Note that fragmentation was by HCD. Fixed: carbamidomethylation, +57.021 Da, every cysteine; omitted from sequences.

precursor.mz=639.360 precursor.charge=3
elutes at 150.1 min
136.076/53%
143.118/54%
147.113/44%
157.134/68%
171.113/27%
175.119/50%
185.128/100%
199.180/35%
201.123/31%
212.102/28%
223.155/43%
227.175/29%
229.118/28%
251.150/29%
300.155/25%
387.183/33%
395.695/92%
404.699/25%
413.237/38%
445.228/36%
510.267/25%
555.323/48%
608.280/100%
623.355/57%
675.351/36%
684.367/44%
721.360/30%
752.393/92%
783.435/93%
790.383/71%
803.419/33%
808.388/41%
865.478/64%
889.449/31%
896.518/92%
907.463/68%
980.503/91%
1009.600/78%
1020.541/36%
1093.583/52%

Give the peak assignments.
  147.11 y1+ +K
  555.32 y5+
  684.37 y6+ +E
  783.44 y7+ +V
  896.52 y8+ +L
  1009.60 y9+ +L
  251.15 b2+ +HI
  212.10 b4++ +DG
  608.28 b6+ +AN
  721.36 b7+ +L
  808.39 b8+ +S
  404.70 b8++
  907.46 b9+ +V
  1020.54 b10+ +L
  201.12 y4-NH3++
  790.38 b8-H2O+
  395.70 b8-H2O++
  889.45 b9-H2O+
  445.23 b9-H2O++
  223.16 a2+
  157.13 int AL-CO
  185.13 int AL
  199.18 int LL-CO
  227.18 int LL
  229.12 int ID

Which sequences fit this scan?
{"HIDGANLSVLLVEHALSK": "confident, 99%"}

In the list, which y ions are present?
y1, y5, y6, y7, y8 and y9.

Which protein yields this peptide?
Staphylococcal nuclease domain-containing protein 1 (SND1, Q7KZF4), residues 612 to 629.

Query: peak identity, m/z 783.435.
The ion at m/z 783.435 is y7+, corresponding to the last 7 residues (VEHALSK), charge 1+.